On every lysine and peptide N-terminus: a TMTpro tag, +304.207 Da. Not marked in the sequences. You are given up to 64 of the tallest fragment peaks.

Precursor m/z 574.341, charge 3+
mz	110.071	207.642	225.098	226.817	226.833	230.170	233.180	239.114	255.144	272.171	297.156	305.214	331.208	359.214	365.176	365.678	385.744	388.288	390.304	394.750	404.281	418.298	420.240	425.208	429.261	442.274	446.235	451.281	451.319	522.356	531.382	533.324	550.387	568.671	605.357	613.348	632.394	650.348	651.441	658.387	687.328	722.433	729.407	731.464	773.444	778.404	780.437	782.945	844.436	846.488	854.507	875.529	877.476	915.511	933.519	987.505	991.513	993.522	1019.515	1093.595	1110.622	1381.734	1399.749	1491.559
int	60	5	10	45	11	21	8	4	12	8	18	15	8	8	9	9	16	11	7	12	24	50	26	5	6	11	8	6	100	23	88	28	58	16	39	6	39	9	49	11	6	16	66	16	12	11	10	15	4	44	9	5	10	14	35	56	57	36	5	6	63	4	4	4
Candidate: VEVVDSHTVK (prob. 99%)
Molecular formula: C64[13C]14H131N15[15N]4O23
Calculated mass: 1720.0016 Da
Matched intensity: 38%
Bonds covered: 9 of 9
Protein: ABC-type Dipeptide transport protein, periplasmic (dppA, Q6MQU9)
Residues: 141-150
Observed mass: 1720.001 Da
Explained peaks: 110.071 (H immonium) | 305.214 (cleaved tag) | 385.744 (y4-H2O²⁺) | 394.750 (y4²⁺) | 404.281 (b1) | 429.261 (y5-H2O²⁺) | 451.319 (y1) | 533.324 (b2) | 550.387 (y2) | 568.671 (precursor-NH3³⁺) | 632.394 (b3) | 651.441 (y3) | 731.464 (b4) | 846.488 (b5) | 875.529 (y5) | 915.511 (b6-H2O) | 933.519 (b6)

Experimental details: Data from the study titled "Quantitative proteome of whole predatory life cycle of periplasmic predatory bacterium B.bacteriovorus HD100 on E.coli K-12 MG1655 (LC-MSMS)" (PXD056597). Origin (species): Bdellovibrio bacteriovorus HD100. The proteins were cleaved with trypsin. Source instrument: Orbitrap Fusion Lumos.